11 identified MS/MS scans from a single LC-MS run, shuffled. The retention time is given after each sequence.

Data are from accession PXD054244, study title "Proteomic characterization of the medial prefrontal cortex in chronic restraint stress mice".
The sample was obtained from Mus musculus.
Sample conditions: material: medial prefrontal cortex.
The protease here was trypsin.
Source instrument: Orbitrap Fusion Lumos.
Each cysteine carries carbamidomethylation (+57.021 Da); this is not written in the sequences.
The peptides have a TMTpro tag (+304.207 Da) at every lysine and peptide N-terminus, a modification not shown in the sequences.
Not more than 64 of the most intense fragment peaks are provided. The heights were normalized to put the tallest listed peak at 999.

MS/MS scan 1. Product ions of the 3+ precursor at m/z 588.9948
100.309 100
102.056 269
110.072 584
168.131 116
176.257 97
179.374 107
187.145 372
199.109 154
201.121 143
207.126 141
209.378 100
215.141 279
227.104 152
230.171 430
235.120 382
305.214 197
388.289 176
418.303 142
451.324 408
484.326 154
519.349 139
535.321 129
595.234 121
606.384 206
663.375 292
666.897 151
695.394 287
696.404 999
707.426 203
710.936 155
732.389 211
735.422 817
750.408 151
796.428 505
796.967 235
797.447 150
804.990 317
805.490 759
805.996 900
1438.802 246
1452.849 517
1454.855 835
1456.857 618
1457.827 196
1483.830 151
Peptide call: LTSEPHTEDK - 99%
Peaks accounted for:
b4+ 735.422
immonium H 110.072
y4+ 796.428
y1+ 451.324
y3+ 695.394
immonium E 102.056
b3+ 606.384
a4+ 707.426
tag ion 305.214
b1+ 418.303
b2+ 519.349
RT: 23.2 min

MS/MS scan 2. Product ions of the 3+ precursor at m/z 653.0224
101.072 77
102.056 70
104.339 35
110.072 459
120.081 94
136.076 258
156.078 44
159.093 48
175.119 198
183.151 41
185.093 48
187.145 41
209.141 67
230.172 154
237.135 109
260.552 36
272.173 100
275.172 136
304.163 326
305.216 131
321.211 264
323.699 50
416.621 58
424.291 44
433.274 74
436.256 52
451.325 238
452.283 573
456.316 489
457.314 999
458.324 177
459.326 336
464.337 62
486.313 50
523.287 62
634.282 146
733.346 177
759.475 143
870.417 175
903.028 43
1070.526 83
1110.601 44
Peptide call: FPPIQSIHVSQDER - 99%
Peaks accounted for:
b1+ 452.283
immonium H 110.072
y2+ 304.163
y1+ 175.119
y6+ 733.346
y7+ 870.417
y5+ 634.282
b4+ 759.475
tag ion 305.216
immonium F 120.081
y9+ 1070.526
immonium Q 101.072
immonium E 102.056
internal-PPIQS 523.287
internal-PPIQ 436.256
a1+ 424.291
RT: 37.6 min

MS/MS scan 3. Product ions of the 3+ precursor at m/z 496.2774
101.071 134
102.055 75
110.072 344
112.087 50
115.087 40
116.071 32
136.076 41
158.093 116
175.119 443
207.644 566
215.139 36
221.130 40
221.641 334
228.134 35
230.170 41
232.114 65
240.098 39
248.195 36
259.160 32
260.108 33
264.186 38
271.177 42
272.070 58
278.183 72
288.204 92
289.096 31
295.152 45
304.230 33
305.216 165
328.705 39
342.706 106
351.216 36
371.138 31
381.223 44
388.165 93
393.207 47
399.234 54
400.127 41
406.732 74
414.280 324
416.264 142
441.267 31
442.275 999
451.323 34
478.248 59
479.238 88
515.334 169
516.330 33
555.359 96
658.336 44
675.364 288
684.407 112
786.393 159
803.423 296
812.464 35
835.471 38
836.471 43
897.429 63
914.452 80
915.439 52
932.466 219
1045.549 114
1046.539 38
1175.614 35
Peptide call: HLEQCVQLR - 99%
Peaks accounted for:
b1+ 442.275
y1+ 175.119
immonium H 110.072
b1++ 221.641
a1+ 414.280
y6+ 803.423
y5+ 675.364
y7+ 932.466
y4+ 515.334
tag ion 305.216
y6-NH3+ 786.393
y3+ 416.264
immonium Q 101.071
y1-NH3+ 158.093
y8+ 1045.549
b3+ 684.407
b3++ 342.706
b2+ 555.359
internal-QCV 388.165
y2+ 288.204
y7-H2O+ 914.452
immonium E 102.055
b4++ 406.732
b2++ 278.183
internal-CV-CO 232.114
y3-NH3+ 399.234
y7-NH3+ 915.439
immonium R-NH3 112.087
y5-NH3+ 658.336
y2-NH3+ 271.177
internal-VQ 228.134
b4+ 812.464
internal-CV 260.108
internal-QC 289.096
RT: 25.6 min

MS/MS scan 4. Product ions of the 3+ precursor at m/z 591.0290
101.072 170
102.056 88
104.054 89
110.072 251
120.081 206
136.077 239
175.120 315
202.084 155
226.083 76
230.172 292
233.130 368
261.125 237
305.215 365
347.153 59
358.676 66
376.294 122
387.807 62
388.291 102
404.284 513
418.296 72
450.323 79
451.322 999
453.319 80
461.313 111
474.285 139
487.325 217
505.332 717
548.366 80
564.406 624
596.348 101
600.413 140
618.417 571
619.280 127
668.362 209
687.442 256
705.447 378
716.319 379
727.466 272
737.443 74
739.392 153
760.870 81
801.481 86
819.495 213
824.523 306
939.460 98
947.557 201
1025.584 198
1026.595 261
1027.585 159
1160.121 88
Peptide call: VTLSNQPYIK - 99%
Peaks accounted for:
y1+ 451.322
b2+ 505.332
y2+ 564.406
b3+ 618.417
b1+ 404.284
b4+ 705.447
internal-PY-CO 233.130
tag ion 305.215
y4+ 824.523
y3+ 727.466
b7-H2O+ 1026.595
b4-H2O+ 687.442
immonium Y 136.077
internal-PY 261.125
b2-H2O+ 487.325
b5+ 819.495
b6+ 947.557
immonium Q 101.072
b7-NH3+ 1027.585
internal-SN 202.084
a1+ 376.294
b5-H2O+ 801.481
RT: 37.7 min

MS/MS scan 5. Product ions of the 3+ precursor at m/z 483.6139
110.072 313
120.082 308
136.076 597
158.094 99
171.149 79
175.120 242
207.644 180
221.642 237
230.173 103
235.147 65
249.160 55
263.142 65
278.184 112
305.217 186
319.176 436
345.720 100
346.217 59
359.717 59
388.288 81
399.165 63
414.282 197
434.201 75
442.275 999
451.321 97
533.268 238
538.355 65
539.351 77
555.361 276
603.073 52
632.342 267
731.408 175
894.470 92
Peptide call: HLYVVVDGSR - 99%
Peaks accounted for:
b1+ 442.275
immonium Y 136.076
y3+ 319.176
immonium H 110.072
b2+ 555.361
y6+ 632.342
y1+ 175.120
y5+ 533.268
b1++ 221.642
a1+ 414.282
tag ion 305.217
y7+ 731.408
b2++ 278.184
y1-NH3+ 158.094
y8+ 894.470
y4+ 434.201
internal-YV-CO 235.147
internal-YV 263.142
b3++ 359.717
RT: 29.7 min

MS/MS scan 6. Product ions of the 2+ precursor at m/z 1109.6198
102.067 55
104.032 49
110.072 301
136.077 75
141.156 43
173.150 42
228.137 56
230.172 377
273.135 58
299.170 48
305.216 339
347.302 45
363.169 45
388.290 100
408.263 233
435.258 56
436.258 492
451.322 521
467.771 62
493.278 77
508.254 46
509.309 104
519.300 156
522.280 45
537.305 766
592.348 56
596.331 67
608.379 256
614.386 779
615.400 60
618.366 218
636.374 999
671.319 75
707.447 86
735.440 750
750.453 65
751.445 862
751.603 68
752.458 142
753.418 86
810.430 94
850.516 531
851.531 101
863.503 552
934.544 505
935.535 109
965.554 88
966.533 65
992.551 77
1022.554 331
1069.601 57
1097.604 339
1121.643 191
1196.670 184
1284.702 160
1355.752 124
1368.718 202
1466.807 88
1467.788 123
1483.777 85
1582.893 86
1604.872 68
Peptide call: MTVVQAYVGDVHYK - 99%
Peaks accounted for:
b3+ 636.374
y3+ 751.445
y2+ 614.386
b2+ 537.305
b4+ 735.440
b5+ 863.503
y4+ 850.516
y1+ 451.322
b6+ 934.544
b1+ 436.258
tag ion 305.216
b7+ 1097.604
y6+ 1022.554
immonium H 110.072
a3+ 608.379
a1+ 408.263
b3-H2O+ 618.366
b10+ 1368.718
y7+ 1121.643
b8+ 1196.670
y8+ 1284.702
b2-H2O+ 519.300
y9+ 1355.752
b11+ 1467.788
a2+ 509.309
y5+ 965.554
a4+ 707.447
y10+ 1483.777
immonium Y 136.077
b12+ 1604.872
internal-VQ 228.137
internal-QAY 363.169
RT: 43.8 min

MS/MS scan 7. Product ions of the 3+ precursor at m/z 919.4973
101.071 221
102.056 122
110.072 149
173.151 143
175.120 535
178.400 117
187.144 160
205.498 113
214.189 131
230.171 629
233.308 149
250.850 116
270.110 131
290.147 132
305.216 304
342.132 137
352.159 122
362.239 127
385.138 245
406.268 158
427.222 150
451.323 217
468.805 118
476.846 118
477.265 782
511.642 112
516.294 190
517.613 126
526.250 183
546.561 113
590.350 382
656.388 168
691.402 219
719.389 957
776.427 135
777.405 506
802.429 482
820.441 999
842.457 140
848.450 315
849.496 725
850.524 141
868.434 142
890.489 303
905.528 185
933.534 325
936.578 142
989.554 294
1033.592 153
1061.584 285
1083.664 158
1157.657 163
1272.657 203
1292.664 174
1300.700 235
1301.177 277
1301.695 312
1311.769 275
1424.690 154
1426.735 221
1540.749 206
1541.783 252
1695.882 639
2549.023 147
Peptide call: GDLETLQPGDDVEFTIKDR - 99%
Peaks accounted for:
b5+ 820.441
b4+ 719.389
b2+ 477.265
y12+ 1695.882
y1+ 175.120
b5-H2O+ 802.429
b3+ 590.350
b6+ 933.534
y12++ 848.450
tag ion 305.216
b7+ 1061.584
y8+ 1311.769
internal-PGDD 385.138
immonium Q 101.071
a4+ 691.402
a6+ 905.528
y8++ 656.388
y6+ 1083.664
a7+ 1033.592
y5+ 936.578
y2+ 290.147
internal-PGD 270.110
b1+ 362.239
immonium E 102.056
RT: 43.1 min

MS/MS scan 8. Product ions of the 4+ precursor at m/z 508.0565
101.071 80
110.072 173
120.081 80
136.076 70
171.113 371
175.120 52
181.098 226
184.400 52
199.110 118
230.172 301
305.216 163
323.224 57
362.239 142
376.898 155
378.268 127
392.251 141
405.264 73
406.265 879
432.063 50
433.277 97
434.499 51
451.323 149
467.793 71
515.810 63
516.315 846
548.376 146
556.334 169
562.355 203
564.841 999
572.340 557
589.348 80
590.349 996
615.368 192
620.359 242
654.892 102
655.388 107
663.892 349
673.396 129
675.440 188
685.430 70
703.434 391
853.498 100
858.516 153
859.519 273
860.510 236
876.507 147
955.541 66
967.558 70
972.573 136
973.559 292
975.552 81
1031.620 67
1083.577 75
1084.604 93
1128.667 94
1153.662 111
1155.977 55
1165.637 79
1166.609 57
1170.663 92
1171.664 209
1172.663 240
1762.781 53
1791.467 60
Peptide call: TPSLPTPPTREPK - 99%
Peaks accounted for:
y7++ 564.841
b3+ 590.349
b1+ 406.265
y6++ 516.315
b3-H2O+ 572.340
b4+ 703.434
internal-PT-CO 171.113
y9++ 663.892
internal-PT-H2O 181.098
a3+ 562.355
y8++ 615.368
a4+ 675.440
y7-NH3++ 556.334
tag ion 305.216
y7+++ 376.898
y1+ 451.323
y2+ 548.376
a1+ 378.268
internal-PT 199.110
y9-H2O++ iso1 655.388
y9-H2O++ 654.892
y7+ 1128.667
y5++ 467.793
b4-H2O+ 685.430
y6+ 1031.620
RT: 29.7 min

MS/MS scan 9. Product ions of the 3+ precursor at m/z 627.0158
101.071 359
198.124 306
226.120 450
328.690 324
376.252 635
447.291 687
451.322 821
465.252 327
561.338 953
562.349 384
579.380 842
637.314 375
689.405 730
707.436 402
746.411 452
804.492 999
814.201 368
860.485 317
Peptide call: AANQGNSQPQQK - 99%
Peaks accounted for:
y4+ 804.492
b3+ 561.338
y2+ 579.380
y1+ 451.322
b2+ 447.291
b1+ 376.252
b5+ 746.411
internal-QP 226.120
y3+ 707.436
y2-NH3+ 562.349
immonium Q 101.071
internal-QP-CO 198.124
RT: 19.8 min

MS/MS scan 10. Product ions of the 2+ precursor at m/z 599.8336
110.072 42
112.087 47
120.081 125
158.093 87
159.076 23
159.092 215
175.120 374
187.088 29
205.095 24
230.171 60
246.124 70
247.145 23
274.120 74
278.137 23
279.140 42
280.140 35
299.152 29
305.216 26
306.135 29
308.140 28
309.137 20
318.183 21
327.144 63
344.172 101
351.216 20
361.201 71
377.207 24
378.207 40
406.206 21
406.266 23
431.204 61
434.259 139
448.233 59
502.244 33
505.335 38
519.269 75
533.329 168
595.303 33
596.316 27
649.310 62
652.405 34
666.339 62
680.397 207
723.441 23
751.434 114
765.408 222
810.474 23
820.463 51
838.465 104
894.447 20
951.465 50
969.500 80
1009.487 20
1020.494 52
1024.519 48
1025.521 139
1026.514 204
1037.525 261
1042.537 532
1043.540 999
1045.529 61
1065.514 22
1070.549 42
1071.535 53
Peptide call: EVFASWR - 99%
Peaks accounted for:
y1+ 175.120
y6+ 765.408
immonium W 159.092
b3+ 680.397
b2+ 533.329
b1+ 434.259
immonium F 120.081
b4+ 751.434
b5+ 838.465
y2-NH3+ 344.172
y1-NH3+ 158.093
y4+ 519.269
internal-SW 274.120
y2+ 361.201
internal-SW-CO 246.124
y5-NH3+ 649.310
y5+ 666.339
y3-NH3+ 431.204
y3+ 448.233
b5-H2O+ 820.463
immonium R-NH3 112.087
a2+ 505.335
a3+ 652.405
y4-NH3+ 502.244
tag ion 305.216
internal-AS 159.076
a5+ 810.474
internal-VF 247.145
a1+ 406.266
a4+ 723.441
internal-VFA 318.183
RT: 41.0 min

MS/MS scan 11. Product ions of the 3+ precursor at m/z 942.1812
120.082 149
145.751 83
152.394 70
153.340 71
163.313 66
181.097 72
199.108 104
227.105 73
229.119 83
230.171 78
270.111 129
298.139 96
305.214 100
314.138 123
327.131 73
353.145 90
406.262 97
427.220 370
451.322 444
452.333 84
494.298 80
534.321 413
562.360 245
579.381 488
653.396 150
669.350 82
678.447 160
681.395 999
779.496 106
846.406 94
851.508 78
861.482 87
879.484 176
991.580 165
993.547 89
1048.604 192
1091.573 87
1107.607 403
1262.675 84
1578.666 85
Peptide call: TQFPTLDIEVDGGVGPDTVQK - 99%
Peaks accounted for:
b3+ 681.395
y2+ 579.381
y1+ 451.322
b2+ 534.321
b7+ 1107.607
internal-PTLD 427.220
y2-NH3+ 562.360
y7+ 1048.604
b5+ 879.484
y6+ 991.580
y3+ 678.447
a3+ 653.396
immonium F 120.082
internal-GPD 270.111
internal-PDT 314.138
y4+ 779.496
internal-PT 199.108
tag ion 305.214
b1+ 406.262
b5-H2O+ 861.482
internal-LD 229.119
internal-PTLDIE 669.350
internal-PT-H2O 181.097
RT: 50.0 min